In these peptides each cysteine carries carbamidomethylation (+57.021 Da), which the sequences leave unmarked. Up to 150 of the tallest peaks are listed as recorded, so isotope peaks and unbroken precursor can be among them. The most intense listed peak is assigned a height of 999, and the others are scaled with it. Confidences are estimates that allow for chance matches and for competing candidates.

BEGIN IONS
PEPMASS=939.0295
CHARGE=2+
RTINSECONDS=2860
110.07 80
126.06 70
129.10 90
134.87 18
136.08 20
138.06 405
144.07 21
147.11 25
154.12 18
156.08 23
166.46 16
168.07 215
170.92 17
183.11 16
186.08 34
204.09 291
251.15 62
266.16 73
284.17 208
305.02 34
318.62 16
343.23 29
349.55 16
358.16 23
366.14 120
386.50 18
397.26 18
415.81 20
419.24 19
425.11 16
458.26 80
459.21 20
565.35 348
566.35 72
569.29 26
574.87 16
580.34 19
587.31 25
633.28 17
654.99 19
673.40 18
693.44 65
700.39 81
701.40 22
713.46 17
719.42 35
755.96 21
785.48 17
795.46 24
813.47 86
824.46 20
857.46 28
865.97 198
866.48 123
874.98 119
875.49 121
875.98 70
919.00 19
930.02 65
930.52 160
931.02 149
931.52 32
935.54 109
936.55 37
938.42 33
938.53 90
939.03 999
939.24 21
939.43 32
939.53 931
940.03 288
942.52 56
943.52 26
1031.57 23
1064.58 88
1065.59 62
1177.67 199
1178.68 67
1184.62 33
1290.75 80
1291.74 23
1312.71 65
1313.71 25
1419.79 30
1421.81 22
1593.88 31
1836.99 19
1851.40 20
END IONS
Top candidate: KTLDEILENQKPALHK
Confidence: very high
Molecular formula: C83H141N23O26 | Calculated mass: 1876.0418 Da | Mass error: +1.4 ppm | Backbone bonds with an ion: 13 of 15 | From protein: Utrophin (UTRN, P46939) | Observed mass: 1876.044 Da | Order taken from the database: N9-Q10, P12-A13
Ion assignments: 110.07: imm. H, 129.10: y1-H2O, 147.11: y1, 251.15: int. LH, 266.16: y2-H2O, 284.17: y2, 343.23: b3, 358.16: int. LDE, 397.26: y3, 419.24: int. PALH, 458.26: b4, 459.21: int. TLDE, 565.35: y5, 566.35: y5 iso1, 569.29: b5-H2O, 587.31: b5, 693.44: y6, 700.39: b6, 701.40: b6 iso1, 795.46: b7-H2O, 813.47: b7, 824.46: y14^2+, 857.46: b15-NH3^2+, 865.97: b15^2+, 866.48: b15^2+ iso1, 874.98: y15^2+, 875.49: y15^2+ iso1, 875.98: y15^2+ iso2, 930.02: parent-H2O^2+, 930.52: parent-NH3^2+, 931.02: parent-NH3^2+ iso1, 931.52: parent-NH3^2+ iso2, 935.54: y8, 936.55: y8 iso1, 939.03: parent^2+, 939.53: parent^2+ iso1, 940.03: parent^2+ iso2, 942.52: b8, 943.52: b8 iso1, 1064.58: y9, 1065.59: y9 iso1, 1177.67: y10, 1178.68: y10 iso1, 1184.62: b10, 1290.75: y11, 1291.74: y11 iso1, 1312.71: b11, 1313.71: b11 iso1, 1419.79: y12, 1593.88: b14

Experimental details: The biological source of the sample is Homo sapiens. Experimental condition: material: kidney tissue; method: LC-MS/MS, Q Exactive HF. For digestion, trypsin was used. These are HCD spectra.